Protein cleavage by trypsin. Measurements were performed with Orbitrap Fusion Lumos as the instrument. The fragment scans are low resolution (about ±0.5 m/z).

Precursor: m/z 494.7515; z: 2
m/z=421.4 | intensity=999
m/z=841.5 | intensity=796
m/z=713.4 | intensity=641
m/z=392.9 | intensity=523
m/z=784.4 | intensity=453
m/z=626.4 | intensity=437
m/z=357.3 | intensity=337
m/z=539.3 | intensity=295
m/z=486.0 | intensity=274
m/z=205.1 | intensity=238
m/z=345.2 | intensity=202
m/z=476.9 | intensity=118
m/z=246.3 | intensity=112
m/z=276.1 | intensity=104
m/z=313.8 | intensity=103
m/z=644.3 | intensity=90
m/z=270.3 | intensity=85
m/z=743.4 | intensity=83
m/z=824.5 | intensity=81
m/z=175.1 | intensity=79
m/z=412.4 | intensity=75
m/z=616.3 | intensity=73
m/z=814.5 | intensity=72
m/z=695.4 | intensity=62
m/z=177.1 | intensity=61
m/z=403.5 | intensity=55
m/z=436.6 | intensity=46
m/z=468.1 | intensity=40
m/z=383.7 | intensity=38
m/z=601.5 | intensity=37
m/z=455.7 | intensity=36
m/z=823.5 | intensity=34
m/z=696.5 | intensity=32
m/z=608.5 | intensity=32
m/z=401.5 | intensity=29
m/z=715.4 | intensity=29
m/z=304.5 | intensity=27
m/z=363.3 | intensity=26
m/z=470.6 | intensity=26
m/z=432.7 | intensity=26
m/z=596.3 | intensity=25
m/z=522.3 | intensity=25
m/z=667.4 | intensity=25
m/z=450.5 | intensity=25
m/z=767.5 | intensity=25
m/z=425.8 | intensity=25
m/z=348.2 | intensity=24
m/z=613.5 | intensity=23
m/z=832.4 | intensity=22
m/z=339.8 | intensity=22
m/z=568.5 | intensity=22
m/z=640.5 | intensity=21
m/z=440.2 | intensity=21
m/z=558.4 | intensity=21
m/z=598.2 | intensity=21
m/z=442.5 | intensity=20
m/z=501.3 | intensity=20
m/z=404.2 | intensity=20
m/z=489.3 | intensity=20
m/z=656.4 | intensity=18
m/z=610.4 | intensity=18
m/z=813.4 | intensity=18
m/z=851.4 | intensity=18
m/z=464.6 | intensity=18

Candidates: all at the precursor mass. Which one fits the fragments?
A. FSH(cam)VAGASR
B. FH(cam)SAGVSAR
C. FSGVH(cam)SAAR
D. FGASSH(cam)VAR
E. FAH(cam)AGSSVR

FGASSH(cam)VAR, candidate D. Looking at matched b and y ions, we get 5 for A, 9 for B, 8 for C, 20 for D and 5 for E.

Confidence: 90%
Peak identities: 175.1 [y1] | 177.1 [a2] | 205.1 [b2] | 246.3 [y2] | 270.3 [y4++] | 276.1 [b3] | 313.8 [y5++ or b6-H2O++] | 345.2 [y3] | 357.3 [y6++] | 363.3 [b4] | 392.9 [y7++] | 421.4 [y8++] | 486.0 [precursor-H2O++] | 539.3 [y4] | 616.3 [a6] | 626.4 [y5] | 644.3 [b6] | 695.4 [y6-H2O] | 713.4 [y6] | 715.4 [a7] | 743.4 [b7] | 767.5 [y7-NH3] | 784.4 [y7] | 814.5 [b8] | 823.5 [y8-H2O] | 824.5 [y8-NH3] | 841.5 [y8]